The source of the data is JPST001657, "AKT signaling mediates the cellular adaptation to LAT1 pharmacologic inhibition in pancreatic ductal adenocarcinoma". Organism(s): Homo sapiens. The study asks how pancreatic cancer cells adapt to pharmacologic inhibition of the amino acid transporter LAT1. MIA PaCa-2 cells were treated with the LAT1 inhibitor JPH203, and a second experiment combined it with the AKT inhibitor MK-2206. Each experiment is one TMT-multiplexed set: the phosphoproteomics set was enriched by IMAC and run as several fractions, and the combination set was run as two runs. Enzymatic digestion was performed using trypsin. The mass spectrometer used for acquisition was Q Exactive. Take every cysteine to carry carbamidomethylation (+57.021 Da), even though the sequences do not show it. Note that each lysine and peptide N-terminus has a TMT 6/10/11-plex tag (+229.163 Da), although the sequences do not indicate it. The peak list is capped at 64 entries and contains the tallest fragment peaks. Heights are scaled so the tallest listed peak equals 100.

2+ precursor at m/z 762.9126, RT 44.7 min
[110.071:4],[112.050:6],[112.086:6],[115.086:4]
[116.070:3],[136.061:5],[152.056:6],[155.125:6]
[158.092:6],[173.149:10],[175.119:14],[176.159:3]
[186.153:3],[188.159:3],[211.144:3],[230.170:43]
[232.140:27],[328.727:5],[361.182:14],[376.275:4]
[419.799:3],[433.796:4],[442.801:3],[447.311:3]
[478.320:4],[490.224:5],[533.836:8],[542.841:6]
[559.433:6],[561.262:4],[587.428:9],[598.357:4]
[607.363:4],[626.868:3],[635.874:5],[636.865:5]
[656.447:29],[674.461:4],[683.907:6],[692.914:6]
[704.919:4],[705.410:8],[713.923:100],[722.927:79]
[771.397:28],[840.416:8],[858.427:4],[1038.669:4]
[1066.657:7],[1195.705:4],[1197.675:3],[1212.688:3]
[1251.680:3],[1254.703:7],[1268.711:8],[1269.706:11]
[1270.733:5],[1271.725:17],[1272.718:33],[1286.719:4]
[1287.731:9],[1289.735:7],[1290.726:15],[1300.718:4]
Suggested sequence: KS(+79.97)PLAEEGR
Probability: 99%
Modifications: phosphorylation on S2 | Molecular formula: C57[13C]8H112N15[15N]2O22P | Calculated monoisotopic mass: 1523.8115 Da | Precursor error: -0.5 ppm | Matched intensity: 49% | Protein's organism: Homo sapiens | Measured neutral mass: 1523.811 Da | Residues whose order the peaks leave open: P3-L4
Peak identities: y1 at 175.119 | y2 at 232.140 | y3 at 361.182 | y4 at 490.224 | y5 at 561.262 | y7 at 771.397 | b1 at 587.428 | y1-NH3 at 158.092 | y8-H3PO4 at 840.416 | b2-H3PO4 at 656.447 | b4-H3PO4 2+ at 433.796 | b6-H3PO4 at 1066.657 | b6-H3PO4 2+ at 533.836 | b7-H3PO4 at 1195.705 | b7-H3PO4 2+ at 598.357 | b8-H3PO4 2+ at 626.868 | a1 at 559.433 | precursor-H3PO4 2+ at 713.923 | internal PL at 211.144 | imm. R-NH3 at 112.086 | tag ion at 230.170